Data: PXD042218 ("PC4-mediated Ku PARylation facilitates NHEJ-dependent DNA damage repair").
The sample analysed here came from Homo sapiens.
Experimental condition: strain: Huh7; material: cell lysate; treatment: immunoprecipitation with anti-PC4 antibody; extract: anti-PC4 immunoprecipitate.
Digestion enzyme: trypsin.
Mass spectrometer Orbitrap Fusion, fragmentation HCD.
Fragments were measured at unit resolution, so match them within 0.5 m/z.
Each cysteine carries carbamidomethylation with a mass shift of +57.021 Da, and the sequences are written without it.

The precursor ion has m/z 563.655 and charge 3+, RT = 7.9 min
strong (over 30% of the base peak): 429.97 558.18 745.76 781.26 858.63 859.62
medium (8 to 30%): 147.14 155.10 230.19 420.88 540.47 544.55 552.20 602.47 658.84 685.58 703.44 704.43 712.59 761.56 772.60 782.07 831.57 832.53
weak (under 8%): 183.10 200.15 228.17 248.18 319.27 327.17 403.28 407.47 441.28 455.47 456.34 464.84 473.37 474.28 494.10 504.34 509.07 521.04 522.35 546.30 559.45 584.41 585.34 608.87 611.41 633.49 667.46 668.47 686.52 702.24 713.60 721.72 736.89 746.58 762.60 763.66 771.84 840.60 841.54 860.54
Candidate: KASSVETKPGASKVATK (confidence 99%)
Intensity explained: 62%; Precursor neutral mass: 1687.943 Da; Order not shown by the fragments: G10-A11, S12-V14
Interpreted peaks: y1 147.14, y2 248.18, y3 319.27, y6 633.49, y8 761.56, y9 858.63, y9^2 429.97, y11^2 544.55, y13^2 658.84, y15^2 745.76, y16^2 781.26, b2 200.15, b5 473.37, b6 602.47, b7 703.44, b8 831.57, b9^2 464.84, y2-H2O 230.19, y9-H2O 840.60, y9-H2O^2 420.88, b6-H2O 584.41, b15-H2O^2 712.59, y8 iso1 762.60, b8 iso1 832.53, y9 iso1 859.62